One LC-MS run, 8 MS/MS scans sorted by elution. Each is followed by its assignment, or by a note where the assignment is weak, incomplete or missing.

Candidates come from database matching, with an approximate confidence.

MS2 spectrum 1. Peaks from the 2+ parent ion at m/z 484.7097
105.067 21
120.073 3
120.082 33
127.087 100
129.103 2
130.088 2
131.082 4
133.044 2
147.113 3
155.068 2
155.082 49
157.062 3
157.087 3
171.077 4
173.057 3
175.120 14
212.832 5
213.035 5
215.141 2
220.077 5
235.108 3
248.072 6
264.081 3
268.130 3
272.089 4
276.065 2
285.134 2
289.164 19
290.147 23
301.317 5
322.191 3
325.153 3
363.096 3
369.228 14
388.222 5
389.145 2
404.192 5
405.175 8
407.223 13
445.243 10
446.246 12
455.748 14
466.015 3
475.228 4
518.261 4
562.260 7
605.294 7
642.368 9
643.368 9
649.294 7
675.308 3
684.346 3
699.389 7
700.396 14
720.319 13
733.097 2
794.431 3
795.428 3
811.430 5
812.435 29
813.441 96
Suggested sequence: GDFSSAN[+0.9840]NR (50%) / GDFSSANN[+0.9840]R (40%)
Same sequence; the site is what is uncertain.
Annotated peaks for the leading candidate:
120.082: Imm-F
289.164: y2
175.120: y1
562.260: y5
649.294: y6
404.192: y3
475.228: y4
173.057: b2
325.153: y6(2+)
389.145: b4-18

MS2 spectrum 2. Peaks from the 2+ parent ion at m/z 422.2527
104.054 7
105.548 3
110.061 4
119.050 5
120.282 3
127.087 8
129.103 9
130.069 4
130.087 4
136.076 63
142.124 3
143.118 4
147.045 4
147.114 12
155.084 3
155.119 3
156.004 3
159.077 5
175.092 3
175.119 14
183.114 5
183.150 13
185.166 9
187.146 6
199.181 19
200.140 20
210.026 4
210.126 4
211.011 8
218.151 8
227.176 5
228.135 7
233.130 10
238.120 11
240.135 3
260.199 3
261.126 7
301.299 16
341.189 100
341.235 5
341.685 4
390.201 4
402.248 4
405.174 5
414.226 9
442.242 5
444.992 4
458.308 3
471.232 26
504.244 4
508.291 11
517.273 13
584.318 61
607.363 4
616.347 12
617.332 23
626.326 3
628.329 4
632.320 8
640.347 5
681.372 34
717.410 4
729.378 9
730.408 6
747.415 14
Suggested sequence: LLLNN[+0.9840]GAK (85%) / something unlisted (15%)
Mods: deamidation on N5
Share of listed intensity explained: 16%
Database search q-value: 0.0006
Order taken from the database: N5-G6
Annotated peaks:
617.332: y6
200.140: y2-18
199.181: a2
147.114: y1
129.103: y1-18
218.151: y2
730.408: y7
227.176: b2
130.087: y1-17
390.201: y4
504.244: y5

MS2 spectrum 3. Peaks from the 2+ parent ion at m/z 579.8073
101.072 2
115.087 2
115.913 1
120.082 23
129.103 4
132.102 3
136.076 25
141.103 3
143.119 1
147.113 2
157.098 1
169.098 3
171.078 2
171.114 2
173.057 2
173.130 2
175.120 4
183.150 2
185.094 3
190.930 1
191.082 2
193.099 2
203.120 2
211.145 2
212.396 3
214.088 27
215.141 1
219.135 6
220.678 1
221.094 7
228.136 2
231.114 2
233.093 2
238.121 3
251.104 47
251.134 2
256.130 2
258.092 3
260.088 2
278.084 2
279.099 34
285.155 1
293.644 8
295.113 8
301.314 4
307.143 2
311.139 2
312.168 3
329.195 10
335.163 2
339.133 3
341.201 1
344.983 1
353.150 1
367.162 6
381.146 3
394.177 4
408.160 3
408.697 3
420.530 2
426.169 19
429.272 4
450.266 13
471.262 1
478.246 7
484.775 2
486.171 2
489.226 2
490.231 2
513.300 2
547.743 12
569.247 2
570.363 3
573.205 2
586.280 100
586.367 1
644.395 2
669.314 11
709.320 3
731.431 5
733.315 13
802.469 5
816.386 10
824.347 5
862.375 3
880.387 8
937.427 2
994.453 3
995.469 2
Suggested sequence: GDSPASSKPISI (90%)
Mods: none
Share of listed intensity explained: 8%
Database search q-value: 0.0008
Cleavage: one end was not made by the enzyme
Order taken from the database: G1-D2, S7-K8, P9-I10
Annotated peaks:
450.266: y9(2+)
219.135: y2
802.469: y8
731.431: y7
429.272: y4
132.102: y1
339.133: b4-18
644.395: y6
260.088: b3
484.775: y10-18(2+)
173.057: b2

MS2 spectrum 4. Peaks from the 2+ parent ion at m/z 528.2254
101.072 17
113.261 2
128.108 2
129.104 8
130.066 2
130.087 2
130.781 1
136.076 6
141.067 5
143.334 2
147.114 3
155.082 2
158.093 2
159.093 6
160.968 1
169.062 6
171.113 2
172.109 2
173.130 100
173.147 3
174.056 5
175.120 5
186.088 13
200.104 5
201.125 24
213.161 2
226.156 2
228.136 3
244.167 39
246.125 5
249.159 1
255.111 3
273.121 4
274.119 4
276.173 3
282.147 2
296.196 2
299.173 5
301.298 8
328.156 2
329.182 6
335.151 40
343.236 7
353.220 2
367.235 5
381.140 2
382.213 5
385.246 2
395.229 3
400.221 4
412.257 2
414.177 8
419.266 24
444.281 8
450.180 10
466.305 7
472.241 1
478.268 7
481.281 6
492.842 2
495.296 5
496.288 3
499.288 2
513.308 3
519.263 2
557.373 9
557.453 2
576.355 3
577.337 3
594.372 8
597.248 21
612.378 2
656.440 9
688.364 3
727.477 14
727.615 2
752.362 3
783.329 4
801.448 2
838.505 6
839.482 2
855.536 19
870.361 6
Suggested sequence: ANSWFN[+0.9840]C[+57.0215]R (99%)
Mods: deamidation on N6 and carbamidomethylation on C7
Share of listed intensity explained: 20%
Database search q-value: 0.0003
Order taken from the database: A1-N2
Annotated peaks:
335.151: y2
597.248: y4
186.088: b2
450.180: y3
159.093: Imm-W
169.062: b2-17
870.361: y6
175.120: y1
783.329: y5
273.121: b3
255.111: b3-18
158.093: a2

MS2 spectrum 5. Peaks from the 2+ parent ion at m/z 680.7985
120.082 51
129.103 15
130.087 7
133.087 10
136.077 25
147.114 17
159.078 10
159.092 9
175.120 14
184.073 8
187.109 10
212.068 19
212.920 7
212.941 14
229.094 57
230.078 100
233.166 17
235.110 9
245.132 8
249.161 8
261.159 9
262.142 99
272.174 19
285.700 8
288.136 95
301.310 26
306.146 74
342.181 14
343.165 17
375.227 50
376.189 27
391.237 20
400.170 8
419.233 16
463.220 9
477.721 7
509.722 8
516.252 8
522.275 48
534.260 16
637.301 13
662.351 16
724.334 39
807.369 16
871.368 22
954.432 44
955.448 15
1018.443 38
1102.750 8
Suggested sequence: N[+0.9840]NIFM[+15.9949]SN[+0.9840]SYPR (50%) / NN[+0.9840]IFM[+15.9949]SN[+0.9840]SYPR (45%)
Same sequence; the site is what is uncertain.
Annotated peaks for the leading candidate:
230.078: b2
120.082: Imm-F
522.275: y4
724.334: y6
1018.443: y8
136.077: Imm-Y
871.368: y7
272.174: y2
212.068: b2-18
343.165: b3
807.369: y7-64
175.120: y1
637.301: y5
509.722: y8(2+)
477.721: y8-64(2+)

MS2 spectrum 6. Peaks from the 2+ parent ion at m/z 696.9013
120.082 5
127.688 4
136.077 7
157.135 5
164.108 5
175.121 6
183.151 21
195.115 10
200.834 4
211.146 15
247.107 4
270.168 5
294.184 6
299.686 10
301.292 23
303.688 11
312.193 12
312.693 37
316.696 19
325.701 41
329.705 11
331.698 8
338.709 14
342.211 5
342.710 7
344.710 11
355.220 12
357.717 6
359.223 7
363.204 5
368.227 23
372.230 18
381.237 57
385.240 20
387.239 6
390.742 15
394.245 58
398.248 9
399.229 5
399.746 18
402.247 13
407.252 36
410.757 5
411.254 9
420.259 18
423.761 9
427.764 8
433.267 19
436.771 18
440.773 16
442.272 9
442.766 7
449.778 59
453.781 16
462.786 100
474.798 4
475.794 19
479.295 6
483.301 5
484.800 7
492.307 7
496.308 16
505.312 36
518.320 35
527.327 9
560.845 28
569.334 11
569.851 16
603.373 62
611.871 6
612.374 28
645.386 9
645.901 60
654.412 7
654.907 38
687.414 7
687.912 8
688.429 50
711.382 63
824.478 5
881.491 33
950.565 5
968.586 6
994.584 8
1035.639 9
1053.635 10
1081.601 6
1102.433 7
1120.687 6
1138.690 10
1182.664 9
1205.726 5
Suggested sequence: PLTSLGLPPDVQR (90%)
Mods: none
Share of listed intensity explained: 14%
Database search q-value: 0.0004
Order taken from the database: P1-L2, P8-D10, V11-Q12
Annotated peaks:
711.382: y6
881.491: y8
183.151: a2
211.146: b2
402.247: y3
312.193: b3
569.334: b6
1182.664: y11
994.584: y9
1081.601: y10
175.121: y1
294.184: b3-18
824.478: y7
399.229: b4

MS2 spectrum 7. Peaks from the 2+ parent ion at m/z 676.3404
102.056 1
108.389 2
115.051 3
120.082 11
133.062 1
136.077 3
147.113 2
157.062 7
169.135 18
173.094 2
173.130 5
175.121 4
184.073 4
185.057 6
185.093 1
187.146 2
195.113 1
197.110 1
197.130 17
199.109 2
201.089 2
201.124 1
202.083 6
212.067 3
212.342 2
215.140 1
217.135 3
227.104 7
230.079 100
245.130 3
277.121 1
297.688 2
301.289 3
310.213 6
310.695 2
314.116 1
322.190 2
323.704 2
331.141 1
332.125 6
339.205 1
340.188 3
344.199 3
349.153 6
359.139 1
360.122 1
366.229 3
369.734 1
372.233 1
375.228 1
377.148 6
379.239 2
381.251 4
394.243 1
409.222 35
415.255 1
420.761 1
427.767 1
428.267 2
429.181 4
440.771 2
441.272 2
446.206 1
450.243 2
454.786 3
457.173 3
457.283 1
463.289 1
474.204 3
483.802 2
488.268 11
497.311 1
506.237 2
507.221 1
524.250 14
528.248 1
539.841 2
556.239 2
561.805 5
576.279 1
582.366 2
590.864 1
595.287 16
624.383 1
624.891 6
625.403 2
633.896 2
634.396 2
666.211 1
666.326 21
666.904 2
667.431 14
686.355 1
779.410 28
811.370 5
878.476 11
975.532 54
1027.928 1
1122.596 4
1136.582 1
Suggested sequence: NN[+0.9840]FPVLAAN[+0.9840]SFR (85%) / N[+0.9840]NFPVLAAN[+0.9840]SFR (15%)
Same sequence; the site is what is uncertain.
Mods: deamidation on N2 and deamidation on N9
Share of listed intensity explained: 72%
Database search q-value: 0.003
Order taken from the database: N1-N2
Annotated peaks for the leading candidate:
230.079: b2
975.532: y9
409.222: y3
779.410: y7
666.326: y6
169.135: internal-PV-28
197.130: internal-PV
595.287: y5
524.250: y4
878.476: y8
120.082: Imm-F
488.268: y9(2+)
310.213: internal-PVL
349.153: a3
202.083: a2
377.148: b3
561.805: y10(2+)
175.121: y1
381.251: internal-PVLA
1122.596: y10
212.067: b2-18
245.130: internal-FP
457.173: b4-17
474.204: b4
344.199: internal-FPV
217.135: internal-FP-28
506.237: y4-18
556.239: b5-17
322.190: y2
360.122: b3-17
359.139: b3-18
446.206: a4
686.355: b6
457.283: internal-FPVL
507.221: y4-17

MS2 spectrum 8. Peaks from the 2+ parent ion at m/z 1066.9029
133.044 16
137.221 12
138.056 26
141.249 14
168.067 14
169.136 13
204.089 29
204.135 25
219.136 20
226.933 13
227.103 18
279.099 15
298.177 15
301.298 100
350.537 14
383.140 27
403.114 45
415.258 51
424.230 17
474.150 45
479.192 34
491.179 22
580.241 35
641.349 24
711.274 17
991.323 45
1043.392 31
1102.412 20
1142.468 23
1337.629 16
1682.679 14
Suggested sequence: C[+39.9949]VC[+57.0215]AC[+57.0215]GNWVC[+57.0215]TAMTC[+57.0215]DGK (40%) / something unlisted (60%)
Annotated peaks:
403.114: b3
474.150: b4
991.323: b8
580.241: y5
479.192: y4
1043.392: y9
204.135: y2
1142.468: y10
711.274: y6
133.044: Imm-C(cam)

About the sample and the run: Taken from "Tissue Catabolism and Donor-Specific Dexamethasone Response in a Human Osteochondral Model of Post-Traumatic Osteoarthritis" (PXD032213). The sample analysed here came from Homo sapiens. An ex vivo human osteochondral explant model of post-traumatic osteoarthritis was used to study how injury plus inflammatory cytokines, with or without dexamethasone, affect cartilage and bone catabolism, and to find biomarkers of disease and drug response. Explants from several donors were left untreated, given dexamethasone, injured and exposed to TNF-alpha/IL-6/sIL-6R, or injured plus cytokines plus dexamethasone for 21 days. Pooled culture medium and cartilage tissue were analysed by label-free proteomics. The sample: material: explant culture medium; clinical group: normal (Collins grade 0-1); treatment: mechanical injury + TNF-alpha/IL-6/sIL-6R; dose: 60% strain impact; 25 ng/mL TNF-alpha + 50 ng/mL IL-6 + 250 ng/mL sIL-6R; time: pooled medium days 3-21; medium: low-glucose phenol red-free DMEM. Proteins were proteolysed with trypsin. MS/MS on Q Exactive HF-X, fragmentation by HCD.